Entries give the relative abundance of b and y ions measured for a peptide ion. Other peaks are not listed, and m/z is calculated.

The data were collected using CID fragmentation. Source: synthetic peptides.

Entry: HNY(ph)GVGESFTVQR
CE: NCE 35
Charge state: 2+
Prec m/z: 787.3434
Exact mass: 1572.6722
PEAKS
252.109[14] b_2
303.178[10] y_2
354.629[1] b_6^2
369.201[2] y_6^2
402.246[10] y_3
419.150[1] b_7^2
433.722[2] y_7^2
462.233[8] y_8^2
495.139[15] b_3
503.294[29] y_4
536.200[2] b_9^2
540.278[2] y_10^2
552.160[10] b_4
586.724[3] b_10^2
636.258[3] b_11^2
650.362[16] y_5
651.229[43] b_5
661.792[7] y_11^2
700.288[9] b_12^2
708.250[18] b_6
718.814[23] y_12^2
737.394[52] y_6
837.293[26] b_7
866.437[23] y_7
923.458[100] y_8
924.325[24] b_8
1022.527[13] y_9
1071.393[7] b_9
1079.548[52] y_10
1172.441[3] b_10
1271.509[5] b_11
1322.578[38] y_11
1399.568[13] b_12
1436.621[19] y_12

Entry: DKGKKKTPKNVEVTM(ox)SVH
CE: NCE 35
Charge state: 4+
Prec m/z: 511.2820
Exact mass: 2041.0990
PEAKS
156.077[12] y_1
186.452[2] b_5^3
229.150[1] b_6^3
244.129[3] b_2
245.110[3] y_4^2
255.145[2] y_2
279.174[3] b_5^2
295.634[18] y_5^2
342.177[10] y_3
343.221[12] b_6^2
345.168[9] y_6^2
375.896[6] b_10^3
393.745[5] b_7^2
409.689[18] y_7^2
429.246[4] b_4
442.272[10] b_8^2
451.933[57] b_12^3
453.231[7] y_12^3
459.223[5] y_8^2
484.956[100] b_13^3
489.213[32] y_4
495.929[88] y_13^3
506.319[2] b_9^2
516.245[2] y_9^2
518.638[3] b_14^3
538.628[3] y_14^3
557.341[6] b_5
563.341[7] b_10^2
567.650[9] b_15^3
580.292[3] y_10^2
581.326[3] y_15^3
590.260[55] y_5
596.661[15] b_16^3
600.333[49] y_16^3
612.875[11] b_11^2
628.819[15] y_11^2
629.684[23] b_17^3
643.031[1] y_17^3
677.396[44] b_12^2
679.343[11] y_12^2
685.436[3] b_6
689.329[32] y_6
726.930[29] b_13^2
743.390[5] y_13^2
777.454[3] b_14^2
807.438[2] y_14^2
818.371[7] y_7
850.972[2] b_15^2
894.488[4] b_16^2

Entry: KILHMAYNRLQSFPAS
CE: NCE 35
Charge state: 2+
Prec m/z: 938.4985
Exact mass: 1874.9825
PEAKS
274.140[3] y_3
355.270[1] b_3
421.208[3] y_4
492.329[6] b_4
508.240[2] y_5
620.853[1] b_10^2
623.370[9] b_5
636.299[2] y_6
684.882[14] b_11^2
694.407[6] b_6
728.398[10] b_12^2
749.383[1] y_7
761.367[5] y_13^2
801.932[100] b_13^2
817.909[5] y_14^2
850.459[14] b_14^2
857.470[6] b_7
874.451[4] y_15^2
885.977[36] b_15^2
905.484[6] y_8
971.513[2] b_8
1019.527[9] y_9
1127.614[6] b_9
1182.590[13] y_10
1240.698[10] b_10
1253.627[24] y_11
1368.757[11] b_11
1384.668[16] y_12
1455.789[4] b_12
1521.727[9] y_13
1602.857[15] b_13
1634.811[1] y_14

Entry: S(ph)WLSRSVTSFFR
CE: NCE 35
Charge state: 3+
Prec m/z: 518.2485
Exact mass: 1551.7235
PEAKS
175.119[2] y_1
235.132[1] y_3^2
278.648[2] y_4^2
322.187[8] y_2
329.171[31] y_5^2
354.085[5] b_2
355.655[1] b_5^2
378.706[1] y_6^2
399.171[17] b_6^2
422.222[3] y_7^2
448.705[36] b_7^2
467.169[8] b_3
469.256[33] y_3
499.229[38] b_8^2
500.272[34] y_8^2
542.745[4] b_9^2
543.788[30] y_9^2
554.201[3] b_4
556.288[19] y_4
600.330[22] y_10^2
616.279[4] b_10^2
657.336[100] y_5
689.813[2] b_11^2
693.370[7] y_11^2
710.302[2] b_5
756.404[2] y_6
797.334[4] b_6
896.403[10] b_7